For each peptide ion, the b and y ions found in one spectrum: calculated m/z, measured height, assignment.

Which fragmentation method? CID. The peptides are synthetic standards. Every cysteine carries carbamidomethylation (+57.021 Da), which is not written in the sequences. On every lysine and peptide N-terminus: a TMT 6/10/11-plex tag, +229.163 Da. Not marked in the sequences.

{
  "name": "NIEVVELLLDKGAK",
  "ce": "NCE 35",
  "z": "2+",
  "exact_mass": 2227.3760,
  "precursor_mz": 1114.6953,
  "mass_to_charge": [344.213, 376.276, 447.313, 457.297, 504.334, 586.340, 601.897, 685.408, 722.961, 772.495, 784.477, 822.029, 861.592, 863.032, 886.550, 891.542, 913.519, 927.061, 943.092, 976.619, 1026.603, 1089.703, 1139.687, 1202.787, 1252.771, 1315.871, 1367.798, 1444.914, 1543.982, 1643.051, 1725.056, 1772.093, 1782.078, 1853.115, 1885.177],
  "rel_int": [0.04, 0.12, 0.04, 0.05, 0.07, 0.17, 0.02, 0.19, 0.01, 0.07, 0.18, 0.04, 1.00, 0.14, 0.05, 0.08, 0.26, 0.06, 0.09, 0.17, 0.31, 0.24, 0.24, 0.18, 0.10, 0.16, 0.60, 0.12, 0.22, 0.09, 0.07, 0.10, 0.06, 0.14, 0.03],
  "annotation": ["b1", "y1", "y2", "b2", "y3", "b3", "y7^2", "b4", "y9^2", "y10^2", "b5", "y11^2", "y4", "b11^2", "y12^2", "b12^2", "b6", "b13^2", "y13^2", "y5", "b7", "y6", "b8", "y7", "b9", "y8", "b10", "y9", "y10", "y11", "b11", "y12", "b12", "b13", "y13"]
}

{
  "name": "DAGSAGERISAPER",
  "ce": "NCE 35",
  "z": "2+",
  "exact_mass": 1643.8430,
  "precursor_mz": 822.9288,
  "mass_to_charge": [345.197, 401.214, 414.738, 472.251, 473.256, 559.283, 560.288, 615.315, 622.825, 631.325, 650.834, 672.367, 688.346, 735.873, 973.490, 1244.643, 1300.660, 1470.739],
  "rel_int": [0.04, 0.02, 0.02, 0.01, 0.01, 0.03, 0.02, 0.01, 0.01, 0.02, 1.00, 0.05, 0.02, 0.09, 0.02, 0.02, 0.02, 0.07],
  "annotation": ["b1", "y3", "y7^2", "y4", "b3", "y5", "b4", "y12^2", "b11^2", "b5", "y13^2", "y6", "b6", "b13^2", "b8", "b11", "y13", "b13"]
}

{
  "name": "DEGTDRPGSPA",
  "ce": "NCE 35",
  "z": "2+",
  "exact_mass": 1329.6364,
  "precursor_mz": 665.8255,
  "mass_to_charge": [187.108, 274.140, 345.197, 428.214, 452.222, 474.240, 500.749, 529.259, 531.261, 572.775, 584.315, 621.302, 632.309, 699.342, 747.336, 800.390, 857.411, 903.437, 986.454, 1144.543],
  "rel_int": [0.02, 0.02, 0.38, 0.10, 0.23, 0.21, 0.01, 0.07, 0.04, 0.23, 0.89, 0.15, 0.25, 0.06, 1.00, 0.04, 0.35, 0.12, 0.40, 0.02],
  "annotation": ["y2", "y3", "b1", "y5", "b6^2", "b2", "b7^2", "b8^2", "b3", "b9^2", "y6", "b10^2", "b4", "y7", "b5", "y8", "y9", "b6", "y10", "b9"]
}

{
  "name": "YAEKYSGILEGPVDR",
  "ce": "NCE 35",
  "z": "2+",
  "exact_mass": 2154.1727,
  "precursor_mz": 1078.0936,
  "mass_to_charge": [393.234, 464.271, 486.267, 521.780, 543.289, 593.313, 629.348, 672.331, 685.890, 742.432, 781.941, 785.415, 806.953, 835.464, 846.462, 881.980, 898.499, 933.524, 950.571, 955.521, 991.038, 1042.553, 1113.635, 1200.667, 1205.616, 1257.688, 1370.772, 1483.856, 1562.874, 1612.899, 1669.920, 1691.917, 1762.954, 1866.041, 1981.068],
  "rel_int": [0.05, 0.04, 0.02, 0.01, 0.87, 0.13, 0.04, 0.13, 0.04, 0.09, 0.14, 0.20, 0.18, 0.10, 0.09, 0.18, 0.05, 0.14, 0.30, 0.15, 0.29, 0.43, 0.12, 0.12, 0.20, 0.10, 0.30, 0.20, 0.18, 1.00, 0.08, 0.09, 0.15, 0.03, 0.66],
  "annotation": ["b1", "b2", "y4", "y10^2", "y5", "b3", "b7^2", "y6", "b8^2", "b9^2", "y12^2", "y7", "b10^2", "b11^2", "y13^2", "y14^2", "y8", "b13^2", "b4", "y9", "b14^2", "y10", "b5", "b6", "y11", "b7", "b8", "b9", "y12", "b10", "b11", "y13", "y14", "b13", "b14"]
}

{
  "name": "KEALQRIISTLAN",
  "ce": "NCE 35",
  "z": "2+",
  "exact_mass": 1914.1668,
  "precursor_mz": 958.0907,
  "mass_to_charge": [587.428, 592.879, 600.359, 618.346, 649.421, 705.964, 716.471, 731.430, 749.479, 787.508, 800.003, 856.545, 887.531, 892.064, 900.592, 1015.589, 1028.651, 1128.674, 1184.752, 1199.711, 1297.836, 1328.753, 1410.920, 1497.952],
  "rel_int": [0.13, 0.17, 0.01, 0.04, 0.13, 0.54, 0.19, 0.03, 0.16, 0.08, 0.25, 0.85, 0.04, 1.00, 0.53, 0.02, 0.06, 0.03, 0.04, 0.09, 0.03, 0.06, 0.10, 0.02],
  "annotation": ["b1", "b6^2", "y11^2", "y6", "b7^2", "b8^2", "b2", "y7", "b9^2", "b3", "b10^2", "b11^2", "y8", "b12^2", "b4", "y9", "b5", "y10", "b6", "y11", "b7", "y12", "b8", "b9"]
}

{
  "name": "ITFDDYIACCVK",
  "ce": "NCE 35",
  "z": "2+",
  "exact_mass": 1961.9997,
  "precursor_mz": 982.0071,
  "mass_to_charge": [343.254, 376.276, 444.302, 475.344, 591.370, 635.375, 706.397, 795.405, 821.424, 866.443, 984.488, 1097.572, 1142.590, 1168.609, 1257.617, 1328.639, 1372.644, 1488.670, 1519.712, 1587.739, 1620.760],
  "rel_int": [0.13, 0.21, 0.09, 0.08, 0.06, 0.15, 0.60, 0.28, 1.00, 0.49, 0.09, 0.31, 0.78, 0.19, 0.56, 0.06, 0.14, 0.05, 0.12, 0.08, 0.28],
  "annotation": ["b1", "y1", "b2", "y2", "b3", "y3", "b4", "y4", "b5", "y5", "b6", "b7", "y7", "b8", "y8", "b9", "y9", "b10", "y10", "b11", "y11"]
}

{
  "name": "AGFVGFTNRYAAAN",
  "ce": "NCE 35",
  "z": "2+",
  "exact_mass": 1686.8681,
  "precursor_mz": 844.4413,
  "mass_to_charge": [301.207, 358.229, 505.297, 590.327, 604.366, 661.387, 665.337, 671.859, 707.377, 742.896, 778.415, 779.379, 808.456, 880.427, 909.503, 1023.546, 1027.496, 1084.517, 1179.647, 1183.585, 1330.654, 1342.711, 1387.675, 1413.748],
  "rel_int": [0.07, 0.07, 0.24, 0.19, 0.20, 0.11, 0.02, 0.14, 0.32, 0.63, 1.00, 0.06, 0.15, 0.05, 0.07, 0.05, 0.04, 0.23, 0.02, 0.10, 0.03, 0.01, 0.08, 0.02],
  "annotation": ["b1", "b2", "b3", "b9^2", "b4", "b5", "y6", "b10^2", "b11^2", "b12^2", "b13^2", "y7", "b6", "y8", "b7", "b8", "y9", "y10", "b9", "y11", "y12", "b10", "y13", "b11"]
}

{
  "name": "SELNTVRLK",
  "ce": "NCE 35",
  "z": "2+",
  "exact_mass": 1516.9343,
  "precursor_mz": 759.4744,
  "mass_to_charge": [317.202, 376.276, 423.292, 446.245, 480.314, 489.360, 515.298, 536.856, 559.329, 571.840, 601.377, 645.461, 673.372, 744.529, 774.419, 845.577, 873.488, 959.620, 1029.589, 1072.704, 1142.673, 1201.747],
  "rel_int": [0.29, 0.89, 0.03, 0.92, 0.08, 0.68, 0.34, 0.68, 0.45, 0.18, 0.08, 0.39, 1.00, 1.00, 0.11, 0.26, 0.24, 0.53, 0.55, 0.66, 0.66, 0.34],
  "annotation": ["b1", "y1", "y5^2", "b2", "y6^2", "y2", "b7^2", "y7^2", "b3", "b8^2", "y8^2", "y3", "b4", "y4", "b5", "y5", "b6", "y6", "b7", "y7", "b8", "y8"]
}

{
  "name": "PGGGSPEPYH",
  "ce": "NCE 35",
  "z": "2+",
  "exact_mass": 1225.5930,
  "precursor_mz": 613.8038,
  "mass_to_charge": [319.140, 416.193, 441.266, 498.287, 545.235, 585.319, 642.288, 682.372, 786.342, 811.415, 843.363, 908.468, 1071.531],
  "rel_int": [0.04, 0.48, 0.01, 0.04, 0.02, 0.17, 0.06, 0.02, 0.02, 1.00, 0.02, 0.05, 0.65],
  "annotation": ["y2", "y3", "b3", "b4", "y4", "b5", "y5", "b6", "y7", "b7", "y8", "b8", "b9"]
}